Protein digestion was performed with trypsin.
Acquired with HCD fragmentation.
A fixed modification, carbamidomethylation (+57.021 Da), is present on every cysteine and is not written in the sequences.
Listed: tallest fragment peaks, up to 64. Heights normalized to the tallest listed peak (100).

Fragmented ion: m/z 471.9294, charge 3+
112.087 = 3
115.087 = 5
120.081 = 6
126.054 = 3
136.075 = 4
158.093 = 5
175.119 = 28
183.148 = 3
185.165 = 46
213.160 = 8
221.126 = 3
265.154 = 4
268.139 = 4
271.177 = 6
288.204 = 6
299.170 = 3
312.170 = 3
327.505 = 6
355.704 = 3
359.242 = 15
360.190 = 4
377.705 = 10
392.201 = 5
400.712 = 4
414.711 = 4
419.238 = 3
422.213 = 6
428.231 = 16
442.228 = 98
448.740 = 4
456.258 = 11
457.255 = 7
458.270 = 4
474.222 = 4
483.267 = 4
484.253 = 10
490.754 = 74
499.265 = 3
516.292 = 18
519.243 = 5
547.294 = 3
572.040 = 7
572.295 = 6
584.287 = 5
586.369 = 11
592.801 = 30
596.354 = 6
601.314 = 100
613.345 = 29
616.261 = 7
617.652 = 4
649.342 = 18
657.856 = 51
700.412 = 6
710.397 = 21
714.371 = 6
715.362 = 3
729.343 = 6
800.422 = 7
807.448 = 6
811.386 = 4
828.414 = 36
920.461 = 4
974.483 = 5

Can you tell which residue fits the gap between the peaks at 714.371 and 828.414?
With a residue mass of 114.043, asparagine (N) matches the gap of 114.043.

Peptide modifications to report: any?
Yes. Present: methylation on R4.

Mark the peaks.
ion	m/z
imm R-NH3	112.087
y1-NH3	158.093
y1	175.119
a2	185.165
b2	213.160
y2-NH3	271.177
y2	288.204
internal-INA	299.170
y3	359.242
b8++	414.711
y7-NH3++	422.213
y4-NH3	456.258
y5	586.369
y11-NH3++	592.801
y11++	601.314
y12-NH3++	649.342
y12++	657.856
y6	700.412
b7	714.371
a8	800.422
b8-NH3	811.386
b8	828.414
y9	974.483

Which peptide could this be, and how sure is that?
- VIGR[+14.0157]GGCNINAIR | 0.99

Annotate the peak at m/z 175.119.
You are looking at y1 at m/z 175.119, which corresponds to the last residue (R), charge 1+.